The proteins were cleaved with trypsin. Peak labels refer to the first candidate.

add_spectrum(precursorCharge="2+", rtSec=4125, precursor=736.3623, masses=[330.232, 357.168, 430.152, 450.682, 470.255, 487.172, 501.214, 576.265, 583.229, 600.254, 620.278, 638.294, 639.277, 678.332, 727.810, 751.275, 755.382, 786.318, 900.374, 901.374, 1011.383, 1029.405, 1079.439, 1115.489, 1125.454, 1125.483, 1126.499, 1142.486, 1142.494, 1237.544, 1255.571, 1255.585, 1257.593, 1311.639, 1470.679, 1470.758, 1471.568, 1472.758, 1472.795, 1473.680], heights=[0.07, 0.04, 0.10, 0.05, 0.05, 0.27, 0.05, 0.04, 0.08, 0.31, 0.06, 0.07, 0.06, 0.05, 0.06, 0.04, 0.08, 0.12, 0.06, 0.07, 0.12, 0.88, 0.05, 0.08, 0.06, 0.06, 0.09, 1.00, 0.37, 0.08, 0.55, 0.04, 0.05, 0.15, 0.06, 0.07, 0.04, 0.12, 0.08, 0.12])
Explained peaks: 330.232 = y3 +LVV | 487.172 = b4 | 600.254 = b5 +I | 786.318 = b7 +GE | 900.374 = b8 +N | 1029.405 = b9 +E | 1142.494 = b10 +L | 1255.585 = b11 +L | 583.229 = b5-17 | 639.277 = b6-18 | 1011.383 = b9-18 | 1125.483 = b10-17 | 1237.544 = b11-18 | 430.152 = internal GENE | 470.255 = internal NELL
Sequence: NQDEIGENELLVV
Confidence in the match: confident, 99%
PTMs: none; Theoretical neutral mass: 1470.7202 Da; Precursor mass error: -6.9 ppm; Matched intensity: 46%; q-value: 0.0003; Measured neutral mass: 1470.710 Da